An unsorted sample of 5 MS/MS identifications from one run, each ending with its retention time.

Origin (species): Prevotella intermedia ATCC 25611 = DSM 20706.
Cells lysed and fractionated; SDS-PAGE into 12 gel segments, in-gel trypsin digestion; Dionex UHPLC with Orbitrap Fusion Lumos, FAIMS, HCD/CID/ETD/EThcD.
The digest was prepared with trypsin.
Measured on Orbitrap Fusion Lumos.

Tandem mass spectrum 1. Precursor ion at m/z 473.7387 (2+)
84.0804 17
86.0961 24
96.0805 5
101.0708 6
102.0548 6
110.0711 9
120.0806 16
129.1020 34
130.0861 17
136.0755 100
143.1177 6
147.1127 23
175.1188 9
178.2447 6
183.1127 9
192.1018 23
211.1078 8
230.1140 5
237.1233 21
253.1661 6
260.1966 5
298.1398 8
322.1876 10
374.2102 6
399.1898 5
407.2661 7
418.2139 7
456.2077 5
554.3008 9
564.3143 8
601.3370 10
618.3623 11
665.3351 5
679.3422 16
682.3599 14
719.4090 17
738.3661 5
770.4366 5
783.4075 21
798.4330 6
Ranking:
#1 YTQM(ox)FIK (prob. 99%)
Matched peaks: 136.0755 is imm(Y), 129.1020 is y1-H2O, 86.0961 is imm(L/I), 147.1127 is y1, 237.1233 is a2, 783.4075 is y6, 719.4090 is y6-CH4SO, 84.0804 is imm(K-NH3), 130.0861 is y1-NH3, 120.0806 is imm(F), 682.3599 is y5, 618.3623 is y5-CH4SO, 554.3008 is y4, 407.2661 is y3, 101.0708 is imm(Q), 230.1140 is internal-TQ, 665.3351 is y5-NH3, 260.1966 is y2
Eluted at 26.0 min

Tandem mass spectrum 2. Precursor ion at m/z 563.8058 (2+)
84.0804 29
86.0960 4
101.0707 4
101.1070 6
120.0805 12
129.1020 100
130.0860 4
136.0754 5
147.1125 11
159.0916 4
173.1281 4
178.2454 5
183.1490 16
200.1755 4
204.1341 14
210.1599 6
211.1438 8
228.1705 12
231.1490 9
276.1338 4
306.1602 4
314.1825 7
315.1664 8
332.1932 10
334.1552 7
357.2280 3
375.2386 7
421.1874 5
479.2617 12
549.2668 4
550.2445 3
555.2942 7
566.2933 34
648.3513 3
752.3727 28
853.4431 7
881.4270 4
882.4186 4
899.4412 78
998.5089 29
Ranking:
#1 KVFWSFQGK (prob. 99%)
Matched peaks: 129.1020 is y1-H2O, 899.4412 is y7, 566.2933 is y5, 84.0804 is imm(K-NH3), 998.5089 is y8, 752.3727 is y6, 204.1341 is y2, 479.2617 is y4, 120.0805 is imm(F), 228.1705 is b2, 147.1125 is y1, 332.1932 is y3, 211.1438 is b2-NH3, 315.1664 is y3-NH3, 314.1825 is y3-H2O, 334.1552 is internal-FW, 375.2386 is b3, 555.2942 is p-NH3++, 101.1070 is a1, 210.1599 is b2-H2O, 421.1874 is internal-FWS, 276.1338 is internal-FQ, 306.1602 is internal-FW-CO, 881.4270 is y7-H2O, 882.4186 is y7-NH3, 130.0860 is y1-NH3, 159.0916 is imm(W), 200.1755 is a2, 101.0707 is imm(Q), 549.2668 is y5-NH3, 648.3513 is b5, 357.2280 is b3-H2O
Eluted at 31.0 min

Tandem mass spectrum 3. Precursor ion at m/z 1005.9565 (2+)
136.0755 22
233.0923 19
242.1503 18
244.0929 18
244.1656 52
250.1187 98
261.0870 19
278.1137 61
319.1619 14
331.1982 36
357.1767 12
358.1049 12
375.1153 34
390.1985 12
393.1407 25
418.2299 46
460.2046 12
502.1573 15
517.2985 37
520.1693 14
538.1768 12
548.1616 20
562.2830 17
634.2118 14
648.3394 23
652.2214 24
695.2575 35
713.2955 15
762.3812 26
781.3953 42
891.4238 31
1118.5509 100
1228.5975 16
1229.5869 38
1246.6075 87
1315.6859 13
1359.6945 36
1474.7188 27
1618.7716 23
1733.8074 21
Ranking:
#1 NYDGSDIQLNENMVSSPK (prob. 99%)
Matched peaks: 1118.5509 is y10, 250.1187 is a2, 1246.6075 is y11, 278.1137 is b2, 244.1656 is y2, 418.2299 is y4, 1229.5869 is y11-NH3, 517.2985 is y5, 331.1982 is y3, 1359.6945 is y12, 375.1153 is internal-DGSD, 891.4238 is y8, 1474.7188 is y13, 762.3812 is y7, 393.1407 is b3, 652.2214 is b6, 648.3394 is y6, 1618.7716 is y15, 136.0755 is imm(Y), 1733.8074 is y16, 261.0870 is b2-NH3, 244.0929 is internal-NE, 242.1503 is internal-IQ, 1228.5975 is y11-H2O, 520.1693 is b5-NH3, 634.2118 is b6-H2O, 357.1767 is internal-DIQ
Eluted at 37.2 min

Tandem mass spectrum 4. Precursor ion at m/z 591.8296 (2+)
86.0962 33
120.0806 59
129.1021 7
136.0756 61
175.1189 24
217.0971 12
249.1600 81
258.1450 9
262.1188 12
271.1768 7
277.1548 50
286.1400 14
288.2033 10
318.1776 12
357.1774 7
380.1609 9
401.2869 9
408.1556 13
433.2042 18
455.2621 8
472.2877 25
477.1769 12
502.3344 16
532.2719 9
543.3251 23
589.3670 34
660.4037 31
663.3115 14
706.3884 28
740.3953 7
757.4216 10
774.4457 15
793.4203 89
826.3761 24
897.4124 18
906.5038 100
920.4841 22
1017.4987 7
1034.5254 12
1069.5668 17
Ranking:
#1 IYLSYAPSLR (prob. 99%)
Matched peaks: 906.5038 is y8, 793.4203 is y7, 249.1600 is a2, 136.0756 is imm(Y), 277.1548 is b2, 86.0962 is imm(L/I), 706.3884 is y6, 472.2877 is y4, 175.1189 is y1, 543.3251 is y5, 1069.5668 is y9, 288.2033 is y2, 455.2621 is y4-NH3, 271.1768 is y2-NH3
Further peaks fit a co-eluting peptide: DGLAYMVDGNK [z=2] - 286.1400 is b3, 318.1776 is y3, 357.1774 is b4, 433.2042 is y4, 532.2719 is y5, 663.3115 is y6, 826.3761 is y7, 897.4124 is y8
Eluted at 39.0 min

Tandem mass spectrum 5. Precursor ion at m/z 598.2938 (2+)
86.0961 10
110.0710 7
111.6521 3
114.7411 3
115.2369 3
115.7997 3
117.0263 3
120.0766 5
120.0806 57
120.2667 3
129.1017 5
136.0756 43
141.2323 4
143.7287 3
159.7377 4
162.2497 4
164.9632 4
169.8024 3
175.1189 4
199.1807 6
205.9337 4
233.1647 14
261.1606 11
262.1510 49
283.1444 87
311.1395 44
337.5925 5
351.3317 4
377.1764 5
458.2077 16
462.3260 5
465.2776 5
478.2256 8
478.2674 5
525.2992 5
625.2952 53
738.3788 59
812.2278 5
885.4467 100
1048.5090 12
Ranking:
#1 FYFLFTDSR (prob. 99%)
Matched peaks: 885.4467 is y7, 283.1444 is a2, 738.3788 is y6, 120.0806 is imm(F), 625.2952 is y5, 262.1510 is y2, 311.1395 is b2, 136.0756 is imm(Y), 458.2077 is b3, 233.1647 is internal-FL-CO, 1048.5090 is y8, 261.1606 is internal-FL, 86.0961 is imm(L/I), 478.2256 is y4, 377.1764 is y3, 175.1189 is y1
Eluted at 48.2 min